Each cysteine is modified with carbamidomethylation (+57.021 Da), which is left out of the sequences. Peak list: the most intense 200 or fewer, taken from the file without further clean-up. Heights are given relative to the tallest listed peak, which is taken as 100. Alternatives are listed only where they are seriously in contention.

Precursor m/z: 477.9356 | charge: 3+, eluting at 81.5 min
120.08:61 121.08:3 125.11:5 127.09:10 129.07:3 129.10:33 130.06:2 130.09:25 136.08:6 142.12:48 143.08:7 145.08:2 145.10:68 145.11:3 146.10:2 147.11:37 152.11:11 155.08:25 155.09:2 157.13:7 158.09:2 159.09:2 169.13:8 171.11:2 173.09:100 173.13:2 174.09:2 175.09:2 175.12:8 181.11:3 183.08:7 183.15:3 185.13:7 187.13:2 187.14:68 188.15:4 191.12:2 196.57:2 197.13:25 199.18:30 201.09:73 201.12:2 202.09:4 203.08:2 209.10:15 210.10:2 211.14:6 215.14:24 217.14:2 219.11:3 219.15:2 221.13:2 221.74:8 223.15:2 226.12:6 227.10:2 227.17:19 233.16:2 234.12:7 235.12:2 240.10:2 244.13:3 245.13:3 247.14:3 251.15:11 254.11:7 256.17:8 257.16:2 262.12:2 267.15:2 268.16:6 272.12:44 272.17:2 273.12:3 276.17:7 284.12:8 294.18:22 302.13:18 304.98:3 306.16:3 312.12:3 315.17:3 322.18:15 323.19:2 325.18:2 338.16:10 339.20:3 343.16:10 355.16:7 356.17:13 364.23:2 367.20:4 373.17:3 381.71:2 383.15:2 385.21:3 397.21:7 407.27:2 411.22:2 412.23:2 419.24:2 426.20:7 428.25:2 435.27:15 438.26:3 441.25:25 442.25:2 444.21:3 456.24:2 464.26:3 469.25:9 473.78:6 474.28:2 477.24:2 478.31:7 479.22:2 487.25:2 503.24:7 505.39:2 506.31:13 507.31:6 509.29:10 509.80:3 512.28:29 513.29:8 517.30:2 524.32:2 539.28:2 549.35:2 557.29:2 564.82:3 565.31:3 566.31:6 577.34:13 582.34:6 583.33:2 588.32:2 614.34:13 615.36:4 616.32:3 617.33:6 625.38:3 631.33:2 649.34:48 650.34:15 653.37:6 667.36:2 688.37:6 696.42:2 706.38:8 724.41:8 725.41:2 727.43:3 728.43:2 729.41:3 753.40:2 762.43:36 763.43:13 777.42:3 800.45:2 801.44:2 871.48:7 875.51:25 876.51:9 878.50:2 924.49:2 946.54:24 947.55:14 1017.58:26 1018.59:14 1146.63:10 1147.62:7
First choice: ITAEAALLHAFFK
Match confidence: 0.99
Close rivals: none found
PTMs: none
Error: -5.0 ppm
Backbone bonds with an ion: 11 of 12
Precursor neutral mass: 1430.785 Da
Peak identities:
120.08 imm. F
121.08 imm. F M+1
129.10 y1-18
130.09 y1-17
147.11 y1
187.14 a2
188.15 a2 M+1
197.13 b2-18
215.14 b2
221.13 y3(2+)
254.11 internal AEA-18
256.17 internal AAL
268.16 b3-18
272.12 internal AEA
273.12 internal AEA M+1
276.17 y2-18
284.12 internal TAE-18
294.18 y2
302.13 internal TAE
322.18 internal LHA
323.19 internal LHA M+1
325.18 y5(2+)
343.16 internal AEAA
356.17 internal HAF
364.23 internal LLH
373.17 internal TAEA
381.71 y6(2+)
385.21 internal EAAL
397.21 b4-18
435.27 internal ALLH
438.26 y7(2+)
441.25 y3
442.25 y3 M+1
469.25 internal LHAF
473.78 y8(2+)
474.28 y8(2+) M+1
509.29 y9(2+)
509.80 y9(2+) M+1
512.28 y4
513.29 y4 M+1
539.28 b6-18
557.29 b6
564.82 y10-18(2+)
565.31 y10-18(2+) M+1
649.34 y5
650.34 y5 M+1
762.43 y6
763.43 y6 M+1
875.51 y7
876.51 y7 M+1
946.54 y8
947.55 y8 M+1
1017.58 y9
1018.59 y9 M+1
1146.63 y10
1147.62 y10 M+1

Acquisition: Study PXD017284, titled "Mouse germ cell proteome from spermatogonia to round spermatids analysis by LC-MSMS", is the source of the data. Sample organism: Mus musculus. Enzyme used for proteolysis: trypsin. Instrument and fragmentation method: Q Exactive HF, HCD.